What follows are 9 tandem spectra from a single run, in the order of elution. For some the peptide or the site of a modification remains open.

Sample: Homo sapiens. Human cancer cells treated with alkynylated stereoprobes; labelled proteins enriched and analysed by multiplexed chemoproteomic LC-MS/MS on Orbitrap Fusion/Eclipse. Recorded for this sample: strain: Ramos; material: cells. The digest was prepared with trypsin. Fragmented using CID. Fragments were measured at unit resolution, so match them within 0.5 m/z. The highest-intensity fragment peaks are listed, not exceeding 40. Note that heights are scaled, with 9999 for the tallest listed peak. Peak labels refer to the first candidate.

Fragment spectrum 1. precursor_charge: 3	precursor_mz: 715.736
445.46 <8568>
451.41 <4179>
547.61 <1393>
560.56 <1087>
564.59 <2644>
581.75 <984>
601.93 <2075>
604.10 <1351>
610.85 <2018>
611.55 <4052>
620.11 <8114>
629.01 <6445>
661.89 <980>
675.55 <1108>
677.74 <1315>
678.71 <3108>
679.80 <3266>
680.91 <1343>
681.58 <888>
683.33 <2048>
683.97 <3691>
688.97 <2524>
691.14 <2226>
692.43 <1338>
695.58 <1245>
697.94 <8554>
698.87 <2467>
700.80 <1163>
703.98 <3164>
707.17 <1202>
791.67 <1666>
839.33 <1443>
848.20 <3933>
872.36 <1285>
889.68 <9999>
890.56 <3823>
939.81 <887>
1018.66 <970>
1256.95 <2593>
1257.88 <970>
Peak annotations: {"451.41": "y1", "678.71": "y3", "889.68": "y5", "445.46": "y5²⁺", "1018.66": "y6", "560.56": "y7²⁺", "604.10": "y8²⁺", "675.55": "b3", "939.81": "b5", "1256.95": "b8", "629.01": "b8²⁺", "677.74": "b9²⁺", "848.20": "b12²⁺", "620.11": "b8-H2O²⁺", "839.33": "b12-H2O²⁺", "547.61": "b2 or y2-NH3", "564.59": "y2 or b7²⁺", "890.56": "y5 M+1", "1257.88": "b8 M+1"}
Ranked matches:
1) NK(tmtpro)QTYSTEPNNLK(tmtpro) (confident, 99%)
Modified residues: a TMTpro tag on K2 and a TMTpro tag on K13

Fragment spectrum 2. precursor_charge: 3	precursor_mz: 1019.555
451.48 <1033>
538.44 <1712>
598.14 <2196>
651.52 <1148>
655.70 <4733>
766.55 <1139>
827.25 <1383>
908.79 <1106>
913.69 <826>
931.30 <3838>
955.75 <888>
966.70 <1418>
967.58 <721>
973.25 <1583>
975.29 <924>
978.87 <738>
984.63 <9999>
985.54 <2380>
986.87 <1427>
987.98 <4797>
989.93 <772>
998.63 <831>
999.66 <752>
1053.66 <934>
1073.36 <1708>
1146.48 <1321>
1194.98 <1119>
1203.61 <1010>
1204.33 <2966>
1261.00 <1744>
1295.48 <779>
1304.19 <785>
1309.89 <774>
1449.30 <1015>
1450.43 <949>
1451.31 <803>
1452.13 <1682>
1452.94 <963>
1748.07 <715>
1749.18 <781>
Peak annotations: {"451.48": "y1", "538.44": "y2", "651.52": "y3", "766.55": "y4", "913.69": "y5", "984.63": "y6", "1748.07": "y13", "989.93": "y15²⁺", "966.70": "b3", "598.14": "b5²⁺", "1309.89": "b6", "655.70": "b6²⁺", "827.25": "b10²⁺", "908.79": "b11²⁺", "1146.48": "b15²⁺", "1203.61": "b16²⁺", "985.54": "y6 M+1", "1749.18": "y13 M+1"}
Ranked matches:
1) (tmtpro)-K(tmtpro)QTIDN(deam)SQGAYQEAFDISK(tmtpro) (leaning, 80%)
2) (tmtpro)-K(tmtpro)Q(deam)TIDNSQGAYQEAFDISK(tmtpro) (doubtful, 15%)
Same sequence; the site is what is uncertain.

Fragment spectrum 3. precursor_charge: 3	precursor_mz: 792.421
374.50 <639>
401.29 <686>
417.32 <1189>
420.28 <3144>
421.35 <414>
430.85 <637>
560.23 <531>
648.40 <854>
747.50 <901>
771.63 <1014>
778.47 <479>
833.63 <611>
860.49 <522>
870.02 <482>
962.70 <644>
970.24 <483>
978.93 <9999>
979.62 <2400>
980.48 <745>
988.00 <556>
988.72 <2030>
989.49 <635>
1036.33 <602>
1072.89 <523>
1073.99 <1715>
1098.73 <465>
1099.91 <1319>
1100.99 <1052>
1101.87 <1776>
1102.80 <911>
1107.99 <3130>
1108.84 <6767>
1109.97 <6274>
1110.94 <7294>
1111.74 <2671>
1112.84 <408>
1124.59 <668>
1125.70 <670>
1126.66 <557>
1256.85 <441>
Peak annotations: {"401.29": "y3", "833.63": "y4", "417.32": "y4²⁺", "962.70": "y5", "1125.70": "y6", "1256.85": "y7", "978.93": "y14²⁺", "420.28": "b1", "648.40": "b4", "747.50": "b5", "860.49": "b6", "430.85": "b6²⁺", "988.00": "b12²⁺", "421.35": "b1 M+1", "1126.66": "y6 M+1"}
Ranked matches:
1) (tmtpro)-N(deam)GGNVLQMMYEK(tmtpro)PER (fairly confident, 95%)
Modified residues: a TMTpro tag on the N-terminus, deamidation on N1 and a TMTpro tag on K12

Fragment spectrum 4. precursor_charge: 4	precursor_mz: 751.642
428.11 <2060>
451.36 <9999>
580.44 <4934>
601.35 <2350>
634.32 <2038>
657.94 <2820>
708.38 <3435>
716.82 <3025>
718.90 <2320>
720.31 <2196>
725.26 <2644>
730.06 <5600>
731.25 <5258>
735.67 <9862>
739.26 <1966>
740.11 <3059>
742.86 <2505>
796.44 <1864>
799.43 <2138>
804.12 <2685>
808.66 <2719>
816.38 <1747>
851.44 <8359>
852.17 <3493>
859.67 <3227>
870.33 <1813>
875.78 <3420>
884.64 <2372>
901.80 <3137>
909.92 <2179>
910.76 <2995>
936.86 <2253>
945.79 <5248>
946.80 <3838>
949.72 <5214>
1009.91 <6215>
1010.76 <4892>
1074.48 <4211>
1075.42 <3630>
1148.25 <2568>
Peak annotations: {"451.36": "y1", "580.44": "y2", "708.38": "y3", "601.35": "b8²⁺", "657.94": "b9²⁺", "859.67": "b12²⁺", "909.92": "b13²⁺", "945.79": "b14²⁺", "1009.91": "b15²⁺", "1074.48": "b16²⁺", "936.86": "b14-H2O²⁺ or b14-NH3²⁺"}
Ranked matches:
1) (tmtpro)-LLGYDVHVLC(cam)DQTAQEM(ox)QEK(tmtpro) with an M+2 precursor (confident, 98%)
Modified residues: a TMTpro tag on the N-terminus, carbamidomethylation on C10, oxidation on M17 and a TMTpro tag on K20

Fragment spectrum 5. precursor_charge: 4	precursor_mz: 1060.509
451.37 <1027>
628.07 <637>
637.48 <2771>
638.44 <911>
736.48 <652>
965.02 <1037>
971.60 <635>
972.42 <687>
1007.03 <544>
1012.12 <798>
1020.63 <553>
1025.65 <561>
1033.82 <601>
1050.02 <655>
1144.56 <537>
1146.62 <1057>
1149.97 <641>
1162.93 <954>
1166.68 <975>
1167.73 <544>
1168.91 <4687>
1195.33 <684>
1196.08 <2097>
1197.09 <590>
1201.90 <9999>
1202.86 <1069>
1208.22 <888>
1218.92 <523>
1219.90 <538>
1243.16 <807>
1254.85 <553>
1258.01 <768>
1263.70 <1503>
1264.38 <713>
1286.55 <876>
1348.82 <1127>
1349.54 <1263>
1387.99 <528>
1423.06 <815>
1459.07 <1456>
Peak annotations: {"451.37": "y1", "637.48": "y2", "736.48": "y3", "1166.68": "b8", "1263.70": "b9", "1423.06": "b23²⁺", "1349.54": "y20-H2O²⁺", "1025.65": "a7", "638.44": "y2 M+1", "1167.73": "b8 M+1"}
Ranked matches:
1) (tmtpro)-GLSSEFQIPTASEDHSGSYWC(cam)EAATEDNQVWK(tmtpro) with an M+1 precursor (leaning, 80%)

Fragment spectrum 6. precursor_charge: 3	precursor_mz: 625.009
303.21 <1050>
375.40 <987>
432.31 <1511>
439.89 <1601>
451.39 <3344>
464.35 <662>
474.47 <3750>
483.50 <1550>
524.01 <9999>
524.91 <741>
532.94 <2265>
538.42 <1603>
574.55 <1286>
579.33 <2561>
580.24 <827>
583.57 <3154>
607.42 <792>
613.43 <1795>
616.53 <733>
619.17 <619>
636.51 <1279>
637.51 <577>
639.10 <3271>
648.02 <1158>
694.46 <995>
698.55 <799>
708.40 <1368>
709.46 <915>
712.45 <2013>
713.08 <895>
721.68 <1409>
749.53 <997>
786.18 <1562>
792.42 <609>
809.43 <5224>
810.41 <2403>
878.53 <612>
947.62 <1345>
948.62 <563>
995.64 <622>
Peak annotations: {"303.21": "y2", "432.31": "y3", "579.33": "y4", "708.40": "y5", "809.43": "y6", "995.64": "y8", "636.51": "b3", "375.40": "b4²⁺", "878.53": "b5", "439.89": "b5²⁺", "483.50": "b6²⁺", "532.94": "b7²⁺", "583.57": "b8²⁺", "648.02": "b9²⁺", "721.68": "b10²⁺", "786.18": "b11²⁺", "792.42": "y6-NH3", "947.62": "b6-H2O", "474.47": "b6-H2O²⁺", "524.01": "b7-H2O²⁺", "574.55": "b8-H2O²⁺", "639.10": "b9-H2O²⁺", "712.45": "b10-H2O²⁺", "749.53": "b4 or y12²⁺", "580.24": "y4 M+1", "637.51": "b3 M+1", "810.41": "y6 M+1", "948.62": "b6-H2O M+1"}
Ranked matches:
1) (tmtpro)-ALFLESVTEFEQR (confident, 99%)
Modified residues: a TMTpro tag on the N-terminus

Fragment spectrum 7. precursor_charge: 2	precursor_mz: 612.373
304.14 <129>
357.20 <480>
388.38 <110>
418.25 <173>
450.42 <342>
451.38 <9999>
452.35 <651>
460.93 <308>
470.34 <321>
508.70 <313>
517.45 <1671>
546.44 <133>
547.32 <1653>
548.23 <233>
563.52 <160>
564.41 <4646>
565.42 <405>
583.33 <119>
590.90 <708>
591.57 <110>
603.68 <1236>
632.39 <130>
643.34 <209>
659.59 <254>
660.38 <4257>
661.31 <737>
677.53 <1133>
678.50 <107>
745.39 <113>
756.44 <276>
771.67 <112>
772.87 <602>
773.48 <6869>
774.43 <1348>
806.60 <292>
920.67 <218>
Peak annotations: {"451.38": "y3", "564.41": "y4", "677.53": "y5", "806.60": "y6", "547.32": "b2", "660.38": "b3", "773.48": "b4", "920.67": "b5", "659.59": "y5-H2O", "643.34": "b3-NH3", "756.44": "b4-NH3", "603.68": "prec-H2O²⁺", "452.35": "y3 M+1", "548.23": "b2 M+1", "565.42": "y4 M+1", "661.31": "b3 M+1", "678.50": "y5 M+1", "774.43": "b4 M+1"}
Ranked matches:
1) (tmtpro)-IQ(deam)LIFER (confident, 98%)
Modified residues: a TMTpro tag on the N-terminus and deamidation on Q2

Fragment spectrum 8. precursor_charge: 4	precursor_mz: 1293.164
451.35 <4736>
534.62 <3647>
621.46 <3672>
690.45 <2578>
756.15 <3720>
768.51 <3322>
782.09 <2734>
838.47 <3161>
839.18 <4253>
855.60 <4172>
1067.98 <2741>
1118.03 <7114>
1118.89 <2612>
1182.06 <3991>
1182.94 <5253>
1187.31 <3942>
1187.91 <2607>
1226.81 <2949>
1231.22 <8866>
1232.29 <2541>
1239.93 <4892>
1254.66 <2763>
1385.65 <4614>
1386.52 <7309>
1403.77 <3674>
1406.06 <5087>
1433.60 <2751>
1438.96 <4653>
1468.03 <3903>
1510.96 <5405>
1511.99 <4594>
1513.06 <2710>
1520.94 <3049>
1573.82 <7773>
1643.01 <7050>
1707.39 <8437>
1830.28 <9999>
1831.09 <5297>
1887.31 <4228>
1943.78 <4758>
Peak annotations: {"451.35": "y1", "621.46": "y3", "768.51": "y4", "855.60": "y5", "1226.81": "y8", "1510.96": "y11", "756.15": "y11²⁺", "1468.03": "y23²⁺", "534.62": "b5²⁺", "782.09": "b10²⁺", "1118.03": "b16²⁺", "1182.06": "b17²⁺", "1406.06": "b21²⁺", "1520.94": "b23²⁺", "838.47": "b11²⁺ or y5-NH3", "1067.98": "b15²⁺ or b5", "1511.99": "y11 M+1"}
Ranked matches:
1) (tmtpro)-TASAK(tmtpro)PDVALLDTQDVENMSDDDGWQFVNLGDQQSFGIK(tmtpro) with an M+2 precursor (leaning, 75%)
2) (tmtpro)-TASAK(tmtpro)PDVALLDTQDVEN(deam)MSDDDGWQFVNLGDQQSFGIK(tmtpro) with an M+1 precursor (doubtful, 5%)
The extra dalton could be deamidation or an isotope peak.

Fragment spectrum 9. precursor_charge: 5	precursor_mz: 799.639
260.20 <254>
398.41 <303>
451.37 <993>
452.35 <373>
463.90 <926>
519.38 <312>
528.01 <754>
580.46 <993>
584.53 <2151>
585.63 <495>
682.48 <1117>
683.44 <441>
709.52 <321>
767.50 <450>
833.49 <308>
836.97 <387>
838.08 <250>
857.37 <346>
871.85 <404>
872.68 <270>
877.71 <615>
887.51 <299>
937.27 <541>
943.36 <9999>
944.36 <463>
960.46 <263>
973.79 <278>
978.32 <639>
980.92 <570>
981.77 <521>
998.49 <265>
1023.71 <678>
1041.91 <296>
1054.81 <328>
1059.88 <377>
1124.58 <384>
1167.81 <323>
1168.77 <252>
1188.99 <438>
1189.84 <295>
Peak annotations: {"451.37": "y1", "580.46": "y2", "709.52": "y3", "519.38": "b2", "682.48": "b3", "463.90": "b5²⁺", "1054.81": "b6", "1167.81": "b7", "584.53": "b7²⁺", "452.35": "y1 M+1", "683.44": "b3 M+1", "1168.77": "b7 M+1"}
Ranked matches:
1) (tmtpro)-VDYIMQLPVPMDAALNK(tmtpro)EELLEYEEK(tmtpro) with an M+1 precursor (fairly confident, 90%)
Modified residues: a TMTpro tag on the N-terminus, a TMTpro tag on K17 and a TMTpro tag on K26